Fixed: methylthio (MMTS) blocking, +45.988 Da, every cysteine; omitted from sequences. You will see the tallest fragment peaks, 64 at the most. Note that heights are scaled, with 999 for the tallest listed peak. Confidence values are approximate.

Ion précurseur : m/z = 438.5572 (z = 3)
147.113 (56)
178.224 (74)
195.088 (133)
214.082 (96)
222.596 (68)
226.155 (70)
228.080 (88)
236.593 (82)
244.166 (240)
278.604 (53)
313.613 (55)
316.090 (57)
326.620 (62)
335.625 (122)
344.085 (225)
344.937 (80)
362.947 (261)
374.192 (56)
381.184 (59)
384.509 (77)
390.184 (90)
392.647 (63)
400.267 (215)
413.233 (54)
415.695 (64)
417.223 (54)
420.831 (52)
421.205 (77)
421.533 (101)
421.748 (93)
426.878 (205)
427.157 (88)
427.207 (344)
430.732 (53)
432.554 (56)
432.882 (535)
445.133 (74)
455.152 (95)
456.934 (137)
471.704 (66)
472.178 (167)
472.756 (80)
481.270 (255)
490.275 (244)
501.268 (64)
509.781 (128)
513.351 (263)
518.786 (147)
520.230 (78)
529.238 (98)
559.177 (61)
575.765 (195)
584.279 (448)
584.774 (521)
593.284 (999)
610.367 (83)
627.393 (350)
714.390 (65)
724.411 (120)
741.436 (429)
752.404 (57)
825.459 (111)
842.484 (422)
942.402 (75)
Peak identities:
147.113 → y1+ +K
244.166 → y2+ +P
400.267 → y3+ +R
513.351 → y4+ +L
627.393 → y5+ +N
741.436 → y6+ +N
842.484 → y7+ +T
421.748 → y7++
490.275 → y8++ +H
518.786 → y9++ +G
593.284 → y10++ +C
472.178 → b4+
236.593 → b4++
584.279 → b10++
226.155 → y2-H2O+
610.367 → y5-NH3+
724.411 → y6-NH3+
825.459 → y7-NH3+
413.233 → y7-NH3++
481.270 → y8-H2O++
509.781 → y9-H2O++
584.774 → y10-NH3++
455.152 → b4-NH3+
228.080 → b4-NH3++
278.604 → b5-NH3++
335.625 → b6-NH3++
392.647 → b7-NH3++
575.765 → b10-NH3++
432.554 → parent-H2O+++
432.882 → parent-NH3+++
195.088 → int GH
344.085 → int CGH
445.133 → int CGHT
Rank 1: KCGHTNNLRPK (confidence 99%)
Modified residues: only the fixed ones
Explained intensity: 71%
Bonds covered: 10 of 10
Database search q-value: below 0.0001
Observed mass: 1312.650 Da

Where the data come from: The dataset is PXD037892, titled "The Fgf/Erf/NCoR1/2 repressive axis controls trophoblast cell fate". Species of origin: Mus musculus. Experimental condition: strain: TSGFP trophoblast stem cell line; material: trophoblast stem cells; genotype: Tbl1x-3xFlag overexpression; treatment: PD0325901; dose: 3 µM; extract: anti-FLAG co-immunoprecipitation of nuclear extract, on-bead digest; method: Orbitrap Fusion Lumos. Digestion of the proteins employed trypsin. Fragmentation technique: HCD.